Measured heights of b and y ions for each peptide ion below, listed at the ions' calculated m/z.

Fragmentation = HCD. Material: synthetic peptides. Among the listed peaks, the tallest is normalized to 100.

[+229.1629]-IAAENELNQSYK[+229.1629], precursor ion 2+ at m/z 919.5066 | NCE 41
mz:343.254 int:100 "b1";
mz:376.276 int:61 "y1";
mz:414.291 int:88 "b2";
mz:485.328 int:46 "b3";
mz:539.339 int:32 "y2";
mz:614.371 int:46 "b4";
mz:626.371 int:32 "y3";
mz:728.414 int:37 "b5";
mz:754.430 int:14 "y4";
mz:857.457 int:46 "b6";
mz:868.473 int:14 "y5";
mz:970.541 int:10 "b7";
mz:981.557 int:7 "y6";
mz:1084.584 int:10 "b8";
mz:1110.599 int:2 "y7";
mz:1212.642 int:4 "b9";
mz:1224.642 int:3 "y8"

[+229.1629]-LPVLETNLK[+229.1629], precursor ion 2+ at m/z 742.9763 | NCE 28
mz:343.254 int:100 "b1";
mz:376.276 int:9 "y1";
mz:440.307 int:2 "b2";
mz:489.360 int:3 "y2";
mz:539.375 int:4 "b3";
mz:571.853 int:16 "y8^2";
mz:603.403 int:3 "y3";
mz:652.460 int:4 "b4";
mz:704.450 int:7 "y4";
mz:781.502 int:4 "b5";
mz:833.493 int:4 "y5";
mz:946.577 int:4 "y6";
mz:996.593 int:1 "b7";
mz:1109.677 int:1 "b8";
mz:1142.698 int:31 "y8"

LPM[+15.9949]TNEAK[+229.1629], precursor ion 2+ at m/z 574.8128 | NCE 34
mz:211.144 int:6 "b2";
mz:358.180 int:4 "b3";
mz:376.276 int:20 "y1";
mz:447.313 int:33 "y2";
mz:469.744 int:9 "y6^2";
mz:518.271 int:100 "y7^2";
mz:576.355 int:15 "y3";
mz:690.398 int:18 "y4";
mz:791.446 int:33 "y5";
mz:938.481 int:11 "y6"

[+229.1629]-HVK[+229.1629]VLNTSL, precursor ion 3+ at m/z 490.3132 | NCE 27
mz:132.102 int:32 "y1";
mz:219.134 int:48 "y2";
mz:320.182 int:8 "y3";
mz:367.229 int:6 "b1";
mz:412.281 int:43 "b3^2";
mz:461.816 int:63 "b4^2";
mz:466.298 int:2 "b2";
mz:518.358 int:82 "b5^2";
mz:547.309 int:1 "y5";
mz:575.379 int:100 "b6^2";
mz:625.903 int:72 "b7^2";
mz:669.419 int:48 "b8^2"

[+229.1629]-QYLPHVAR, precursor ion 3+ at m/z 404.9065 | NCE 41
mz:175.119 int:27 "y1";
mz:241.645 int:10 "y4^2";
mz:246.156 int:11 "y2";
mz:345.224 int:19 "y3";
mz:358.229 int:100 "b1";
mz:482.283 int:14 "y4";
mz:521.292 int:45 "b2";
mz:579.336 int:16 "y5";
mz:634.376 int:9 "b3"

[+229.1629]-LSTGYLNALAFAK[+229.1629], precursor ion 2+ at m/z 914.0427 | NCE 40
mz:343.254 int:53 "b1";
mz:376.276 int:100 "y1";
mz:430.286 int:47 "b2";
mz:447.313 int:40 "y2";
mz:531.334 int:17 "b3";
mz:588.355 int:49 "b4";
mz:594.381 int:41 "y3";
mz:665.418 int:51 "y4";
mz:751.419 int:69 "b5";
mz:778.502 int:17 "y5";
mz:849.540 int:14 "y6";
mz:864.503 int:22 "b6";
mz:978.546 int:40 "b7";
mz:1049.583 int:24 "b8";
mz:1162.667 int:15 "b9";
mz:1233.704 int:11 "b10"

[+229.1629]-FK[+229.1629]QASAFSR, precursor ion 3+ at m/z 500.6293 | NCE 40
mz:175.119 int:100 "y1";
mz:262.151 int:11 "y2";
mz:367.752 int:24 "b2^2";
mz:377.239 int:13 "b1";
mz:409.219 int:8 "y3";
mz:431.781 int:22 "b3^2";
mz:467.300 int:19 "b4^2";
mz:480.257 int:7 "y4";
mz:510.816 int:74 "b5^2";
mz:546.334 int:73 "b6^2";
mz:562.325 int:22 "y8^2";
mz:567.289 int:19 "y5";
mz:619.869 int:27 "b7^2";
mz:638.326 int:21 "y6";
mz:766.384 int:19 "y7"

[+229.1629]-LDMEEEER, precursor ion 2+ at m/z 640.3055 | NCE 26
mz:175.119 int:48 "y1";
mz:304.162 int:100 "y2";
mz:343.254 int:13 "b1";
mz:433.204 int:21 "y3";
mz:458.281 int:45 "b2";
mz:562.247 int:20 "y4";
mz:589.322 int:9 "b3";
mz:691.289 int:3 "y5";
mz:718.364 int:30 "b4";
mz:822.330 int:37 "y6";
mz:847.407 int:32 "b5";
mz:937.357 int:15 "y7";
mz:976.449 int:80 "b6";
mz:1105.492 int:32 "b7"

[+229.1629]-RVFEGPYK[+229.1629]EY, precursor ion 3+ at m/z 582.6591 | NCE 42
mz:182.081 int:33 "y1";
mz:193.639 int:38 "b1^2";
mz:243.174 int:6 "b2^2";
mz:316.708 int:12 "b3^2";
mz:381.229 int:45 "b4^2";
mz:386.271 int:48 "b1";
mz:409.740 int:38 "b5^2";
mz:458.266 int:58 "b6^2";
mz:464.753 int:9 "y5^2";
mz:485.340 int:7 "b2";
mz:539.798 int:17 "b7^2";
mz:668.382 int:100 "y3";
mz:718.427 int:5 "b8^2";
mz:761.451 int:51 "b4";
mz:818.472 int:56 "b5";
mz:831.445 int:60 "y4";
mz:915.525 int:7 "b6";
mz:928.498 int:25 "y5";
mz:985.519 int:33 "y6";
mz:1078.588 int:45 "b7";
mz:1114.562 int:8 "y7";
mz:1261.630 int:8 "y8"

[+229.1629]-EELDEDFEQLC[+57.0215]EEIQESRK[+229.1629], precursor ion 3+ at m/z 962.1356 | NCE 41
mz:310.208 int:14 "y3^2";
mz:359.213 int:45 "b1";
mz:376.276 int:47 "y1";
mz:488.255 int:66 "b2";
mz:495.301 int:13 "y6^2";
mz:532.377 int:4 "y2";
mz:559.822 int:7 "y7^2";
mz:601.339 int:26 "b3";
mz:619.409 int:17 "y3";
mz:704.359 int:6 "y9^2";
mz:716.366 int:66 "b4";
mz:748.451 int:8 "y4";
mz:760.901 int:5 "y10^2";
mz:824.930 int:5 "y11^2";
mz:845.409 int:17 "b5";
mz:876.510 int:10 "y5";
mz:960.436 int:100 "b6";
mz:962.985 int:5 "y13^2";
mz:989.594 int:10 "y6";
mz:1085.020 int:4 "y15^2";
mz:1107.504 int:16 "b7";
mz:1118.637 int:7 "y7";
mz:1236.547 int:18 "b8";
mz:1247.679 int:9 "y8";
mz:1364.605 int:13 "b9";
mz:1407.710 int:9 "y9";
mz:1520.794 int:6 "y10"